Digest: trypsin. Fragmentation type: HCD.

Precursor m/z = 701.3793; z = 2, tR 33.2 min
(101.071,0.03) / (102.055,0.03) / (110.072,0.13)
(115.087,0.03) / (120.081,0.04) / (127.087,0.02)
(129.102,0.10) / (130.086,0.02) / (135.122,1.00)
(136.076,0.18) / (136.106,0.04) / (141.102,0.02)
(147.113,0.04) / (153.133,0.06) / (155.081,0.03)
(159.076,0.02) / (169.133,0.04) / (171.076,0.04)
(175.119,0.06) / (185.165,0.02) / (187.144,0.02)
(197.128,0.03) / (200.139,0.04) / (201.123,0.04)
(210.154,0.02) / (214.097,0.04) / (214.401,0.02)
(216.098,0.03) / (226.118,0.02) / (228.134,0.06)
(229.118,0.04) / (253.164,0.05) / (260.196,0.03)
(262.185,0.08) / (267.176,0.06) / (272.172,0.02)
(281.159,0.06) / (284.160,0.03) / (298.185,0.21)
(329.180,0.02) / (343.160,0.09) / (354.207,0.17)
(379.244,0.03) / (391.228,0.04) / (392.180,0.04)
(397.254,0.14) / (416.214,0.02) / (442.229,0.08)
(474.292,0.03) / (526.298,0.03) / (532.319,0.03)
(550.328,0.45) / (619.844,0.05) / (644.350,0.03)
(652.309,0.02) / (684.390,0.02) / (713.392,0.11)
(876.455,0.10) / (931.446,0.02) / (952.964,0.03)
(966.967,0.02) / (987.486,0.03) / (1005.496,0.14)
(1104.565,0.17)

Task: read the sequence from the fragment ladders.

Precursor m/z = 701.3793, charge = 2+, neutral mass = 1400.744 Da.

Reading from the C-terminal end, the y series starts at water plus a proton (19.018):
y1 153.133: +134.115 = K(+6.02)
y2 210.154: +57.021 = G
y3 267.176: +57.022 = G
y4 354.207: +87.031 = S
y6 550.328: +196.121 = a gap (could be P + V, in either order)
y7 713.392: +163.064 = Y
y8 876.455: +163.063 = Y
y9 1005.496: +129.041 = E
y10 1104.565: +99.069 = V
What remains between the final y ion and the whole peptide (MH+)? 297.19 = an unassigned stretch

In the b series, reading runs from the N-terminus and begins at a proton (1.007):
b 298.185: +297.178 = an unassigned stretch
b 397.254: +99.069 = V
b 526.298: +129.044 = E

Combined: <297.178>VEYY<196.121>SGGK[Label:13C(6)]. These steps give only the mass of each gap.

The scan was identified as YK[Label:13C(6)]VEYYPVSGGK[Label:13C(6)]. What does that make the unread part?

297.178 = YK[Label:13C(6)] (calculated 297.178)
196.121 = PV (calculated 196.121)
Peptide mass: 1400.738 Da (calculated).

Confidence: very strong, 99%
Fragment assignments: 102.055 is imm E, 135.122 is y1-H2O, 136.076 is imm Y, 136.106 is y1-NH3, 153.133 is y1, 169.133 is PV-CO internal, 197.128 is PV internal, 201.123 is VE-CO internal, 210.154 is y2, 229.118 is VE internal, 267.176 is y3, 281.159 is b2-NH3, 284.160 is PVS internal, 298.185 is b2, 354.207 is y4, 379.244 is b3-H2O, 392.180 is VEY internal, 397.254 is b3, 526.298 is b4, 532.319 is y6-H2O, 550.328 is y6, 619.844 is y11++, 713.392 is y7, 876.455 is y8, 987.486 is y9-H2O, 1005.496 is y9, 1104.565 is y10